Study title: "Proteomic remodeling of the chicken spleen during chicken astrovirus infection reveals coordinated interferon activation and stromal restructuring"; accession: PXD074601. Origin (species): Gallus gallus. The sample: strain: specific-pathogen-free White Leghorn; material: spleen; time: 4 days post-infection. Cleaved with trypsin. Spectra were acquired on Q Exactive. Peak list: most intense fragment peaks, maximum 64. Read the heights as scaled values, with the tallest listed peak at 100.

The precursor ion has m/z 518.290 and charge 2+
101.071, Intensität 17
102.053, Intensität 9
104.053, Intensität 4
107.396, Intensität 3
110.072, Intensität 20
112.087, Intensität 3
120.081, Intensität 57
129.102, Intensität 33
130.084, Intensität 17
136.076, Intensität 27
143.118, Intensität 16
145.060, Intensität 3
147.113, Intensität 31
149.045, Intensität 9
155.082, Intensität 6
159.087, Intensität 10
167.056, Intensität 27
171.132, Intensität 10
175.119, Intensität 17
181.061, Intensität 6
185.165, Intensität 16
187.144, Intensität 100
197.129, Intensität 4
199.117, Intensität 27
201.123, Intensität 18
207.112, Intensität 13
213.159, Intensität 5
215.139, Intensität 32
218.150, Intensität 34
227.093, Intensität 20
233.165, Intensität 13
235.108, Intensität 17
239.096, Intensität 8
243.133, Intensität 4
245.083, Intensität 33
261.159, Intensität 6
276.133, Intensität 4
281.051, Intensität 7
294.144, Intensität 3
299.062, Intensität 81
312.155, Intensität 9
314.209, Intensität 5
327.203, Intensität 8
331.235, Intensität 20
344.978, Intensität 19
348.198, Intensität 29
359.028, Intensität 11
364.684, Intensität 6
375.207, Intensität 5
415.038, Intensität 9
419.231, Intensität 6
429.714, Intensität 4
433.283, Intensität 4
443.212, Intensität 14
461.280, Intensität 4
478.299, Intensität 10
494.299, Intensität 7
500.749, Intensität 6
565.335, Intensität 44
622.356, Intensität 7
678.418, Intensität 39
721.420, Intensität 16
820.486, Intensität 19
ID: EDILSFLAK [very strong]
Modified residues: none
Formula: C48H78N10O15
Monoisotopic mass: 1034.5648 Da
Species: Gallus gallus
Measured neutral mass: 1034.565 Da
Peaks accounted for:
  120.081 immonium F
  129.102 y(1)-H2O
  147.113 y(1)
  201.123 y(2)-NH3
  218.150 y(2)
  314.209 y(3)-NH3
  331.235 y(3)
  419.231 int(SFLA)
  461.280 y(4)-NH3
  478.299 y(4)
  565.335 y(5)
  678.418 y(6)